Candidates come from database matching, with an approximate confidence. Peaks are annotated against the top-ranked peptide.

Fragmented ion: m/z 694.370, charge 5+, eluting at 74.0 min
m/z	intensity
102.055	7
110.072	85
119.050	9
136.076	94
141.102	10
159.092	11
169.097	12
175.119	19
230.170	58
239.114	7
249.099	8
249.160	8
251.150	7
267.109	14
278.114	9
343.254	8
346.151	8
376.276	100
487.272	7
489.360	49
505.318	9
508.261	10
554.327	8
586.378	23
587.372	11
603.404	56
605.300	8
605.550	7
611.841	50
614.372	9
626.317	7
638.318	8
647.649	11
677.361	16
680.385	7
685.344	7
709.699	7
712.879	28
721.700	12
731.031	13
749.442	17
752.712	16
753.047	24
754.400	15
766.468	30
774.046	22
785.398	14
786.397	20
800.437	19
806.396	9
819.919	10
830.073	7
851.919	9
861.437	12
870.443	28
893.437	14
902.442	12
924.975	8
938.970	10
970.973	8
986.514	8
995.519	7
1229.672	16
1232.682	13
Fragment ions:
mz,ion
376.28,y1
489.36,y2
603.40,y3
766.47,y4
508.26,b2
554.33,b5++
611.84,b6++
677.36,b7++
712.88,b8++
786.40,b9++
586.38,y3-NH3
749.44,y4-NH3
239.11,int(TH)
249.10,int(HE-H2O)
251.15,int(HL)
267.11,int(HE)
278.11,int(YN)
102.06,Imm-E
110.07,Imm-H
136.08,Imm-Y
230.17,whole tag
Candidates:
* (tmt)-YDK(tmt)IEDMAM(ox)M(ox)THLHEPGVLYNLK(tmt): 0.50
* (tmt)-YDK(tmt)IEDMAM(ox)MTHLHEP(ox)GVLYNLK(tmt): 0.30
* (tmt)-YDK(tmt)IEDMAM(ox)MTHLH(ox)EPGVLYNLK(tmt): 0.05
Same sequence; the site is what is uncertain.
Protein's organism: Mus musculus; Observed mass: 3466.814 Da

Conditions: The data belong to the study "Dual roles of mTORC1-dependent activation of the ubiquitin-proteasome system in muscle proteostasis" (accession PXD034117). Species: Mus musculus. Recorded for this sample: material: skeletal muscle. The proteins were cleaved with trypsin. These spectra were measured on Q Exactive HF.